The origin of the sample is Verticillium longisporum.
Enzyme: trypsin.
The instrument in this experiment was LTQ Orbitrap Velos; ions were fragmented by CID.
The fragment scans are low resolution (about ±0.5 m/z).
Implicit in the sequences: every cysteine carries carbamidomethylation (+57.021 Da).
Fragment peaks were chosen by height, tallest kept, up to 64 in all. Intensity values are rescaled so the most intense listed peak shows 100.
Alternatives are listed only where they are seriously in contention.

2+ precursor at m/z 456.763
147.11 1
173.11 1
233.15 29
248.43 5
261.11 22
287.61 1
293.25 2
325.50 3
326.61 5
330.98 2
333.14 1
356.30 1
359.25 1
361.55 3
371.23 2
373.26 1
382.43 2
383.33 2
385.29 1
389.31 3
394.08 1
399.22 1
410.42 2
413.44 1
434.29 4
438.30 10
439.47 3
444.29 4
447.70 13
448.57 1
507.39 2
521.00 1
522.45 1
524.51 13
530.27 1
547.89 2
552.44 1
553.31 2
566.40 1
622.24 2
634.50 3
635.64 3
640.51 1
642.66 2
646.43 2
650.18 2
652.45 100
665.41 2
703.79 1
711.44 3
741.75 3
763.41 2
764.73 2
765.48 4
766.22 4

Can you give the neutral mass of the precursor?
By the relation M = (m/z − 1.00728) × 2, M is 911.511 Da.

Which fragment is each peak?
m/z 248.43: y2
m/z 524.51: y4
m/z 652.45: y5
m/z 765.48: y6
m/z 261.11: b2
m/z 389.31: b3
m/z 634.50: y5-H2O
m/z 233.15: a2
m/z 447.70: prec-H2O^2

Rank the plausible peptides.
FLQYLTK
Est. probability: 0.99
Also possible: none close